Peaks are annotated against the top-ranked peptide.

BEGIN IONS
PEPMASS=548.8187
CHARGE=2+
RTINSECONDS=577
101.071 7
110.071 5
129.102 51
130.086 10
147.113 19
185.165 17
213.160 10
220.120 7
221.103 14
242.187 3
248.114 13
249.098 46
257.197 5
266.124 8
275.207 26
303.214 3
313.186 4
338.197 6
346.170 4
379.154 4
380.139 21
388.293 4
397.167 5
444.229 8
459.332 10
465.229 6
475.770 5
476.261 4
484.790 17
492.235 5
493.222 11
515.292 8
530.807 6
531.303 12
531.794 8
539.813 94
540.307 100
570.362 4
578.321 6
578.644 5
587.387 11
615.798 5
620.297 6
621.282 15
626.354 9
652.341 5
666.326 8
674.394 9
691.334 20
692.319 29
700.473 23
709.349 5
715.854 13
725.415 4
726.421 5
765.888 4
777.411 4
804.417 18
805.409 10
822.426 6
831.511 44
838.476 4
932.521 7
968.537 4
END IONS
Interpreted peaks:
- y1 +K, 147.113
- y2 +K, 275.207
- y3 +I, 388.293
- y4 +A, 459.332
- y5 +Q, 587.387
- y6 +L, 700.473
- y7 +M, 831.511
- y8²⁺ +H, 484.790
- b2 +QH, 266.124
- b3 +M, 397.167
- b6 +LQA, 709.349
- b7 +I, 822.426
- b8²⁺ +K, 475.770
- y1-H2O, 129.102
- y1-NH3, 130.086
- y2-H2O, 257.197
- y5-NH3, 570.362
- b2-H2O, 248.114
- b2-NH3, 249.098
- b3-H2O, 379.154
- b3-NH3, 380.139
- b4-H2O, 492.235
- b4-NH3, 493.222
- b5-H2O, 620.297
- b5-NH3, 621.282
- b6-H2O, 691.334
- b6-NH3, 692.319
- b6-H2O²⁺, 346.170
- b7-H2O, 804.417
- b7-NH3, 805.409
- b8-H2O, 932.521
- a1, 101.071
- parent-H2O²⁺, 539.813
- parent-NH3²⁺, 540.307
- int. IK, 242.187
- int. LQA, 313.186
- int. MLQA, 444.229
- immonium H, 110.071
Possible sequences:
1. QHMLQAIKK [0.99]
Calculated mass: 1095.6223 Da; Share of listed intensity explained: 79%; Cleavages seen: 8 of 8; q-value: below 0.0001; From protein: TPR repeat-containing protein (Amuc_1776, B2UMN8); Position in protein: 544-552; Organism: Akkermansia muciniphila; Measured neutral mass: 1095.623 Da; Residues whose order the peaks leave open: none

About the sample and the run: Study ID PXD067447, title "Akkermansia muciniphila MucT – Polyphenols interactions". Species of origin: Akkermansia muciniphila ATCC BAA-835. Sample details: strain: MucT (ATCC BAA-835); material: cells; medium: basal medium; treatment: vehicle control; time: 12 h. Proteins were digested with trypsin. Note that the data were acquired on Orbitrap Exploris 480 with HCD fragmentation.